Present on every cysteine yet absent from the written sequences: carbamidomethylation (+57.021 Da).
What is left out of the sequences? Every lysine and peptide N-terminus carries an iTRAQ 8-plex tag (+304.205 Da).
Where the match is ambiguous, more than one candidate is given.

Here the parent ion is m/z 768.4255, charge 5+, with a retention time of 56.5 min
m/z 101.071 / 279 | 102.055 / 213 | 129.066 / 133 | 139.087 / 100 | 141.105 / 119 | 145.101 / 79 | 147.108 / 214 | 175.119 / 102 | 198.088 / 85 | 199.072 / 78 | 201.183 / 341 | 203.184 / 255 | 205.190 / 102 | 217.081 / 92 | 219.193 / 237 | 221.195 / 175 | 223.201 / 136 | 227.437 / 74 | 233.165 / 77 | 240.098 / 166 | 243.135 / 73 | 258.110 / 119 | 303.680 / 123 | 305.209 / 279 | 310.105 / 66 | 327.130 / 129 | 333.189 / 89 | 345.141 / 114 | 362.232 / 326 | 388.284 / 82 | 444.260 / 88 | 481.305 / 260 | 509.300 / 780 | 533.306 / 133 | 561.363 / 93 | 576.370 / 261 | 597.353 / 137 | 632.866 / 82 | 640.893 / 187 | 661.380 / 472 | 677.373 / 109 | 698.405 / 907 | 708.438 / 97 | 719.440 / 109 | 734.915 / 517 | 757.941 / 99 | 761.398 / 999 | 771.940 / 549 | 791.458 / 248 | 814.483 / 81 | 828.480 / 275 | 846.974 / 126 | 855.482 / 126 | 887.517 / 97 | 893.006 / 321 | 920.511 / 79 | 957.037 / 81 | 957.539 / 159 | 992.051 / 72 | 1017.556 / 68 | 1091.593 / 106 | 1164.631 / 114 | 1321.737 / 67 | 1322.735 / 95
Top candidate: GFPIKEDFLEQSEQLFGAKPMSLTGR - 0.99
PTMs: only the fixed ones
Elemental formula: C153[13C]21H277N42[15N]3O49S
Monoisotopic mass: 3837.0903 Da
Backbone bonds with an ion: 20 of 25
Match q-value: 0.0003
Precursor neutral mass: 3837.091 Da
Explained peaks:
- 761.398: y7
- 698.405: b7^2
- 509.300: b2
- 771.940: b8^2
- 734.915: y11^2
- 661.380: y10^2
- 362.232: b1
- 893.006: b10^2
- 101.071: imm. Q
- 305.209: tag ion
- 828.480: b9^2
- 576.370: b5^2
- 481.305: a2
- 791.458: y12^2
- 102.055: imm. E
- 640.893: b6^2
- 240.098: EQ-H2O internal
- 957.539: b11^2 M+1
- 597.353: y8^2
- 129.066: GA internal
- 533.306: y5
- 327.130: EQS-H2O internal
- 846.974: y13-NH3^2
- 855.482: y13^2
- 258.110: EQ internal
- 345.141: EQS internal
- 719.440: b4
- 677.373: KED internal
- 175.119: y1
- 708.438: FGAK internal
- 887.517: PIKED internal
- 1322.735: y10 M+1
- 561.363: GAK internal
- 217.081: SE internal
- 333.189: y3
- 632.866: y9^2
- 957.037: b11^2
- 199.072: SE-H2O internal
- 243.135: LE internal
- 992.051: b12-NH3^2
- 1321.737: y10

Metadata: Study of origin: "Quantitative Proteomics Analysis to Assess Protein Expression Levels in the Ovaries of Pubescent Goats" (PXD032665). The sample material stems from Capra hircus. Recorded for this sample: strain: Anhui white goat; material: ovary; itraq mix: prepubertal and pubertal ovaries. enzyme=trypsin. Analysis was carried out on Q Exactive HF.